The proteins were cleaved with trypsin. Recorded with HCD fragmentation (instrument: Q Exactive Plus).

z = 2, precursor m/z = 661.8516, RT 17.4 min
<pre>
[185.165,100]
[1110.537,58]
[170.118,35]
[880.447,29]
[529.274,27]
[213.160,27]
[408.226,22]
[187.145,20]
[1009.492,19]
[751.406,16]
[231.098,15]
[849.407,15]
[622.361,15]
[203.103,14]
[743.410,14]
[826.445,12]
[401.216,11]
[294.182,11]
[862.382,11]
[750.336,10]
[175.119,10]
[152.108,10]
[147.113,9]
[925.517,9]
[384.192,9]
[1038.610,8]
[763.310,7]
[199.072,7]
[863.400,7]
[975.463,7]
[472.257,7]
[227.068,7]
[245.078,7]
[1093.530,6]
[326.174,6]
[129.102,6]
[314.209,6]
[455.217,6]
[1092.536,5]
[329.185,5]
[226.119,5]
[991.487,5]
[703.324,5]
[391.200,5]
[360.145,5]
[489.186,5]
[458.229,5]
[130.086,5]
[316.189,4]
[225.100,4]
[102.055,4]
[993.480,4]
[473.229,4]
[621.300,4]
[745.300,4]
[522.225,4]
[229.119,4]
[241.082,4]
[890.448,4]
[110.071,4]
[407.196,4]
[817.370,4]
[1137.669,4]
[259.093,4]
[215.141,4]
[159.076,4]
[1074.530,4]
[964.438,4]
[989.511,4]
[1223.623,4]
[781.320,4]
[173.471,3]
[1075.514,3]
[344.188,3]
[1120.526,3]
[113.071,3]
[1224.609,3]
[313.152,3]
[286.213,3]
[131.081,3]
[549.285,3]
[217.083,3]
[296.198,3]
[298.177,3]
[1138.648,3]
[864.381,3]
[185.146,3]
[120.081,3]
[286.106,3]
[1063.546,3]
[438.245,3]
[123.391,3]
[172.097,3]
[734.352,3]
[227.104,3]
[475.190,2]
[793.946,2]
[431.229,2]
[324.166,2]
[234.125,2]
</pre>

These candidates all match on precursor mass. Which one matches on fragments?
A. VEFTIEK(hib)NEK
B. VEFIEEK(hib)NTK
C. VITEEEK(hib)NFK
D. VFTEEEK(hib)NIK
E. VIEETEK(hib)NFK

Candidate C.

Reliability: very likely
Peak annotations:
ion	m/z
y(1) +K	147.11
y(2) +F	294.18
y(3) +N	408.23
y(4) +K(hib)	622.36
y(5) +E	751.41
y(6) +E	880.45
y(7) +E	1009.49
y(8) +T	1110.54
y(9) +I	1223.62
b(2) +VI	213.16
b(3) +T	314.21
y(1)-18	129.10
y(1)-17	130.09
y(3)-17	391.20
y(7)-18	991.49
y(8)-18	1092.54
b(3)-18	296.20
a(2)	185.17
a(3)	286.21
int(IT-28)	187.15
int(TE-28)	203.10
int(IT)	215.14
int(TE)	231.10
int(EE-18)	241.08
int(EE)	259.09
int(K(hib)N)	329.19
int(EEK(hib)-18)	455.22
int(EK(hib)N)	458.23
int(EEK(hib))	473.23
int(TEEE)	489.19
immonium E	102.06
immonium F	120.08
y(8)-18 13C	1093.53